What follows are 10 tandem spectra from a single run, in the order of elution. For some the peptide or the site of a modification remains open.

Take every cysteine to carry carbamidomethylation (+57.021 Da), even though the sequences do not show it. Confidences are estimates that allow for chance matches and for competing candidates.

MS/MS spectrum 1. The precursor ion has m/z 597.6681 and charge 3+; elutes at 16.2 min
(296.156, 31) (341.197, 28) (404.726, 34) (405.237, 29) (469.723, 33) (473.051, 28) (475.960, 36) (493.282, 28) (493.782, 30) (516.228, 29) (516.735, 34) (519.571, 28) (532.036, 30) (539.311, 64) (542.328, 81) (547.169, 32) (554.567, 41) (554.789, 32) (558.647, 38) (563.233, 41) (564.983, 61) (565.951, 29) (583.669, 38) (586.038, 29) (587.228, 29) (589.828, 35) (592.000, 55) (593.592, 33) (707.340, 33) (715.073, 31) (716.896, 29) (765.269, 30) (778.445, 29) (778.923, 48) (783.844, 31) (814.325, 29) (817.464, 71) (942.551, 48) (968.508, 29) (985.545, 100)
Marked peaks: nothing assigned
Likeliest peptide: no reliable match

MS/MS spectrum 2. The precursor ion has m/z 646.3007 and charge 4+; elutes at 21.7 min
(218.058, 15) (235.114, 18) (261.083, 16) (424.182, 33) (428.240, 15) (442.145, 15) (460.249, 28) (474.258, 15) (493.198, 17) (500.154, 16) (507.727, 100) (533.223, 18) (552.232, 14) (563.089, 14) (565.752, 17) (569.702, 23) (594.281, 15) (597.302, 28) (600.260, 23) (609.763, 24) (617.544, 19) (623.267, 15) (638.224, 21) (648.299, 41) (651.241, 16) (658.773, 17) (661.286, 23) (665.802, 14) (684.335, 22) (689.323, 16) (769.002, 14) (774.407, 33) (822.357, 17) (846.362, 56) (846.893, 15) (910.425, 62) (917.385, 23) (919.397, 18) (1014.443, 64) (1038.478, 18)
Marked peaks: 460.249 y4; 565.752 b10++; 597.302 y5; 617.544 y22++++; 623.267 b11++; 684.335 y6; 822.357 b7; 910.425 y8; 919.397 b8; 1038.478 y9
Likeliest peptide: DPHTELEPT[-18.0106]QDSLVQPESHAQNK
P(correct): 0.25
Close rivals: DPHTELEPTQD[-18.0106]SLVQPESHAQNK (confidence 0.05)

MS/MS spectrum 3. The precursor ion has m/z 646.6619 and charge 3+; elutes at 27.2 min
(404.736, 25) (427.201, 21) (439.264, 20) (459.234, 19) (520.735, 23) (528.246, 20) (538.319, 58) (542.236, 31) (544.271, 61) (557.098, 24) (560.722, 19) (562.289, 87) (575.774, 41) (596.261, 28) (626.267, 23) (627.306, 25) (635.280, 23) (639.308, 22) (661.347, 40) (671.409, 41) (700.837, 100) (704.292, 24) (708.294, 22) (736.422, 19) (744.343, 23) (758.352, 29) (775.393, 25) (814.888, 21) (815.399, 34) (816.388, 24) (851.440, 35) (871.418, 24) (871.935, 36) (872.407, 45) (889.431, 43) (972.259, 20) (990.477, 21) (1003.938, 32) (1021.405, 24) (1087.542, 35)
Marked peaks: 538.319 b5; 544.271 y10++; 562.289 y5; 626.267 int(PTDPTN); 661.347 y6; 700.837 y13++; 736.422 b7; 758.352 y14++; 775.393 y7; 814.888 y15++; 851.440 b8; 871.418 y16++; 872.407 y8-NH3; 889.431 y8; 990.477 y9; 1087.542 y10
Likeliest peptide: PVILDPTDPTNNVSGDKR
P(correct): 0.90
Modified residues: none
Mass error: -11.1 ppm
Intensity explained: 52%

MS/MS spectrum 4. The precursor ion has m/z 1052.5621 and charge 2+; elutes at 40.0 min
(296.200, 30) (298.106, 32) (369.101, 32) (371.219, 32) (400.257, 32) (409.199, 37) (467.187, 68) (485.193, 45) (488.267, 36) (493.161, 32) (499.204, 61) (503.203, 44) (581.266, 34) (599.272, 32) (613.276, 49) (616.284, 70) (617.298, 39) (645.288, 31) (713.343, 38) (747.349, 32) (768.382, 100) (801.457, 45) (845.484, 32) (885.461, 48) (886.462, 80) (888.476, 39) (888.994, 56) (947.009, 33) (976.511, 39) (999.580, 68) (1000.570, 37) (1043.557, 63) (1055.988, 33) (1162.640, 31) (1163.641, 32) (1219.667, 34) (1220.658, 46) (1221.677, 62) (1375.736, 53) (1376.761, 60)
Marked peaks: 400.257 y4; 485.193 b5-H2O; 503.203 b5; 616.284 b6; 768.382 b8-H2O; 801.457 y15++; 885.461 b9; 999.580 y9; 1043.557 precursor-H2O++; 1162.640 y10; 1163.641 y10 iso1; 1219.667 y11; 1375.736 y13
Likeliest peptide: VNN[+0.9840]SSLIGVGYTQTLRPGVK
P(correct): 0.55
Close rivals: VN[+0.9840]NSSLIGVGYTQTLRPGVK (confidence 0.30)

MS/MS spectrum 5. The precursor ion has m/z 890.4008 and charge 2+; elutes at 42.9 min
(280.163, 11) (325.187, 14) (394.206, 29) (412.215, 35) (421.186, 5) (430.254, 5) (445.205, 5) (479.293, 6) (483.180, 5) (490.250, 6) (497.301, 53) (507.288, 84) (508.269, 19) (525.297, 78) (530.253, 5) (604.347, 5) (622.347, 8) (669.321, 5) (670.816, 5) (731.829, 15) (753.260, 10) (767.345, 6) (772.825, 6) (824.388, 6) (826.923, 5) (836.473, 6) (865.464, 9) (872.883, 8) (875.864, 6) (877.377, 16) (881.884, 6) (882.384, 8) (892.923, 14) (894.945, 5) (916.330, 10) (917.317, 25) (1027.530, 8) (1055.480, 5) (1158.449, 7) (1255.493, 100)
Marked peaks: 325.187 b3; 394.206 b4-H2O; 412.215 b4; 497.301 a5; 507.288 b5-H2O; 508.269 b5-NH3; 525.297 b5; 604.347 b6-H2O; 622.347 b6; 753.260 y5; 881.884 precursor-NH3++; 882.384 precursor-NH3++ iso1; 916.330 y6; 1027.530 b9; 1158.449 y8; 1255.493 y9
Likeliest peptide: PLNSLPELYCCEER
P(correct): 0.90
Modified residues: only the fixed ones
Mass error: -5.5 ppm
Intensity explained: 71%

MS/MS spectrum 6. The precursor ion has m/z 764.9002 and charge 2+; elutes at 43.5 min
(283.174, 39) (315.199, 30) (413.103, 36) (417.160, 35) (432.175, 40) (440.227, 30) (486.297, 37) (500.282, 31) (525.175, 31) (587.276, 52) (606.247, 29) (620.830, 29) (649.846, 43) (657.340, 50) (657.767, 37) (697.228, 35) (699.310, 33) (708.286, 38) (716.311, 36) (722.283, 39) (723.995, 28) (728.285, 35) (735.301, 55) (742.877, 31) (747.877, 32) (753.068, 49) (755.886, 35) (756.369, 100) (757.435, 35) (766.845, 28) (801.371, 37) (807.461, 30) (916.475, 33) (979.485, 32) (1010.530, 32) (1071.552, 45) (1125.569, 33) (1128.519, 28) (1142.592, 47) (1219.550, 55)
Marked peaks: 315.199 y3; 440.227 b4-H2O; 486.297 y4; 587.276 b5; 755.886 precursor-H2O++; 1071.552 y9; 1125.569 y10-NH3; 1142.592 y10
Likeliest peptide: WLSAEIEDVK[+43.0058]PAK
P(correct): 0.40

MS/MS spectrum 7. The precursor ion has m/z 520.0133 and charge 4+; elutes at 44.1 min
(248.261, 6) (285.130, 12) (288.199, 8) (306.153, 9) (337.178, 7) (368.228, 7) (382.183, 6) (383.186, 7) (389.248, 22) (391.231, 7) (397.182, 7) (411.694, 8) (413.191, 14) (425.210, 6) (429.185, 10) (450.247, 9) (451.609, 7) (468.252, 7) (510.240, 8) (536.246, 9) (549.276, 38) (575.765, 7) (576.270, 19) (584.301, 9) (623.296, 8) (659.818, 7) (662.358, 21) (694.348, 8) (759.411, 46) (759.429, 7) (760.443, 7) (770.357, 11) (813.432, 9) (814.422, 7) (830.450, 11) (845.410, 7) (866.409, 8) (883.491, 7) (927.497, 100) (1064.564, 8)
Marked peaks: nothing assigned
Likeliest peptide: unknown

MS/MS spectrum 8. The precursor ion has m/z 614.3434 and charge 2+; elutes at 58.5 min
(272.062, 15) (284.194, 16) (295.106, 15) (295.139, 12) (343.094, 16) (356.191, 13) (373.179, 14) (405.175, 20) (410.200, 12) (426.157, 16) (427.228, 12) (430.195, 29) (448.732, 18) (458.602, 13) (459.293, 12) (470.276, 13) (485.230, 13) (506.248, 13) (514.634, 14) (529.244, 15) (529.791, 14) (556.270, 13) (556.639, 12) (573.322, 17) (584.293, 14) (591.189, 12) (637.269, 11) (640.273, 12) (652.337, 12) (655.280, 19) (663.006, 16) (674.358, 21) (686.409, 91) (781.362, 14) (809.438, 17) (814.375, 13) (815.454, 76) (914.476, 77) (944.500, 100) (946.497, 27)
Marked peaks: 284.194 b3; 356.191 int(LNQ); 427.228 int(LNQA); 459.293 y4; 485.230 int(ELNQ); 573.322 y5; 686.409 y6; 815.454 y7; 944.500 y8
Likeliest peptide: GLIEELNQALK
P(correct): 0.75

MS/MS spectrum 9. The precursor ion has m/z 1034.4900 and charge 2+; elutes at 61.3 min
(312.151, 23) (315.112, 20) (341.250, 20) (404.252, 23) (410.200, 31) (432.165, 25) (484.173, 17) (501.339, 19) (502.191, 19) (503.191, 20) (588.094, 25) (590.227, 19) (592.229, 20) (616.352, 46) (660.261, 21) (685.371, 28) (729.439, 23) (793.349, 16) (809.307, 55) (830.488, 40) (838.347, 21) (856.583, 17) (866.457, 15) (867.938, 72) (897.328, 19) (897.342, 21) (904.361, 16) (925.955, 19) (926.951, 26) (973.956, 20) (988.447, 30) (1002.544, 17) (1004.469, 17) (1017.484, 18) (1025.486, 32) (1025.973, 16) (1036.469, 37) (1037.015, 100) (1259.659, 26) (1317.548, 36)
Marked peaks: 484.173 b5-H2O; 501.339 y4; 502.191 b5; 616.352 y5; 729.439 y6; 809.307 b8; 830.488 y7; 867.938 y16++; 1025.486 precursor-H2O++; 1025.973 precursor-NH3++; 1259.659 y11
Likeliest peptide: SMDPASGYSN[+0.9840]NITIDQILK
P(correct): 0.50
Close rivals: SMDPASGYSNN[+0.9840]ITIDQILK (confidence 0.35)

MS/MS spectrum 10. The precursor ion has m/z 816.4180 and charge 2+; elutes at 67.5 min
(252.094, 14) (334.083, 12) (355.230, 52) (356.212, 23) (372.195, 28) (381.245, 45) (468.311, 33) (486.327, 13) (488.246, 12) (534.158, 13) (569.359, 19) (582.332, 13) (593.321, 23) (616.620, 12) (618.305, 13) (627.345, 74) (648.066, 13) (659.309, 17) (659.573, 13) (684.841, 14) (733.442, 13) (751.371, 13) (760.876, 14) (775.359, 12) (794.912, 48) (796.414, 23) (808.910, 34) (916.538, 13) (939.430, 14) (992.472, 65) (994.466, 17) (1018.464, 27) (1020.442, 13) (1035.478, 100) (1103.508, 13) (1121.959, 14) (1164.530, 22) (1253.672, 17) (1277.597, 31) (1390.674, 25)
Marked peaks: 355.230 b3; 356.212 int(LLE); 468.311 b4; 488.246 int(PFDK); 659.309 y5-NH3; 684.841 b11-NH3++; 751.371 y12-NH3++; 1018.464 y8-NH3; 1035.478 y8; 1164.530 y9; 1277.597 y10; 1390.674 y11
Likeliest peptide: LQLLEPFDKWDGK[+43.0058]
P(correct): 0.25
Close rivals: LQLLEPFDK[+43.0058]WDGK (confidence 0.15)

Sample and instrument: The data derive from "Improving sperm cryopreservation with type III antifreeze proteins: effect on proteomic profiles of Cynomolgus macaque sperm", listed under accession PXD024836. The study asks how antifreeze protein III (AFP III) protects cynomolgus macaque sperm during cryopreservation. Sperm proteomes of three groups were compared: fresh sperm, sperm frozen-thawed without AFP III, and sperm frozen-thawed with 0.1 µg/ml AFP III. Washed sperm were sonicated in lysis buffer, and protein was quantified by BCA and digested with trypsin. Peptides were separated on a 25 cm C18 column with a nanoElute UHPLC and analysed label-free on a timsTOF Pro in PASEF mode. Conditions of this sample: organism: Macaca fascicularis; material: sperm. The protein sample was treated with trypsin for digestion. Instrument | timsTOF Pro.